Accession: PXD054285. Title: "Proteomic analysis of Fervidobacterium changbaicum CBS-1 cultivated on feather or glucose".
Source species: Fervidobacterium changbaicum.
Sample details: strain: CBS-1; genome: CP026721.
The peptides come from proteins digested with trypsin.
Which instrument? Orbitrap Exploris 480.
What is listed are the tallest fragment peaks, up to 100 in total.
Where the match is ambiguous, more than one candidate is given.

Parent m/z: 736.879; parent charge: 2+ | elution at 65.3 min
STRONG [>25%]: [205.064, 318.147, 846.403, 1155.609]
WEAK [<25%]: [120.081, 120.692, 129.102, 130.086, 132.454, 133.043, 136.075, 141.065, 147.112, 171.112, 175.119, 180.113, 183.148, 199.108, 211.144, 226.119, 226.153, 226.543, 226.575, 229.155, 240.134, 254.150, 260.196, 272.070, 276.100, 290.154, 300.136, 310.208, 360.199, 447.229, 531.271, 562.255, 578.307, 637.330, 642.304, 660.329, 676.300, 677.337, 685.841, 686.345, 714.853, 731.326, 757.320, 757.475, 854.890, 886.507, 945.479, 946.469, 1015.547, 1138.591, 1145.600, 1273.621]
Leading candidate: M[+15.9949]GIPLVGINDSGGAR
Assignment confidence: 0.99
Close rivals: none found
Modifications: oxidation on M1
Chemical formula: C61H105N19O21S
Monoisotopic mass: 1471.7453 Da
Backbone bonds with an ion: 9 of 14
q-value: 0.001
Protein match: Methylmalonyl-CoA carboxyltransferase (CBS1_05640, A0AAE5XBQ1)
Organism: Fervidobacterium changbaicum
Annotation: 175.119 -> y1; 360.199 -> y4; 447.229 -> y5; 562.255 -> y6; 676.300 -> y7; 846.403 -> y9; 945.479 -> y10; 1155.609 -> y12; 578.307 -> y12^2; 205.064 -> b2; 318.147 -> b3; 1138.591 -> y12-NH3; 141.065 -> b2-CH4SO; 254.150 -> b3-CH4SO; 300.136 -> b3-H2O; 290.154 -> a3; 171.112 -> int. GI; 183.148 -> int. IP-CO; 211.144 -> int. IP